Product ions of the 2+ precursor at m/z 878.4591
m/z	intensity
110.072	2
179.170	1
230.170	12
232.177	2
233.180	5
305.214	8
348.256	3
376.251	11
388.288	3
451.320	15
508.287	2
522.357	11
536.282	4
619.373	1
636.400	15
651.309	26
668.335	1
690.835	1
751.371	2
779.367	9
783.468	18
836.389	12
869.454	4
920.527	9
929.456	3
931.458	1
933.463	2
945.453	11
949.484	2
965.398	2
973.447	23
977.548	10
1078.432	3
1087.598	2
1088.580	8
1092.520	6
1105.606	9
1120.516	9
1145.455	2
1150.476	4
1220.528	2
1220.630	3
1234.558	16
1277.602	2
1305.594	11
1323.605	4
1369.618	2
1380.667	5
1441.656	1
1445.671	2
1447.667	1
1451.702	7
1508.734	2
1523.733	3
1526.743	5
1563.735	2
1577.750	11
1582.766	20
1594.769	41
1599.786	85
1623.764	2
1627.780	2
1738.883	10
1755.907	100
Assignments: 110.072 H immonium, 305.214 whole tag, 348.256 a1, 376.251 b1, 451.320 y1, 508.287 a2, 522.357 y2, 536.282 b2, 619.373 y3-NH3, 636.400 y3, 651.309 b3, 690.835 y9++, 751.371 a4, 779.367 b4, 783.468 y4, 836.389 b5, 869.454 prec-H2O++, 920.527 y5, 945.453 a6, 973.447 b6, 977.548 y6, 1088.580 y7-NH3, 1092.520 a7, 1105.606 y7, 1120.516 b7, 1220.630 y8, 1234.558 b8, 1277.602 a9, 1305.594 b9, 1380.667 y9, 1755.907 prec
Putative IDs:
- (+304.21)-AC(+57.02)DQGHFNAK(+304.21), near certain
PTMs: a TMTpro tag on the N-terminus, carbamidomethylation on C2 and a TMTpro tag on K10
Monoisotopic mass: 1754.9019 Da
Explained intensity: 60%
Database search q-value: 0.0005
Observed mass: 1754.904 Da
Residues whose order the peaks leave open: none

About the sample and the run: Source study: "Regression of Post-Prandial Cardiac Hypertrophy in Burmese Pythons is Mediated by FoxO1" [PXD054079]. Species of origin: Python bivittatus. For digestion, trypsin was used. Mass spectrometer used: Q Exactive HF-X. Processing: isotope clusters collapsed and converted to charge 1; other peaks left as measured.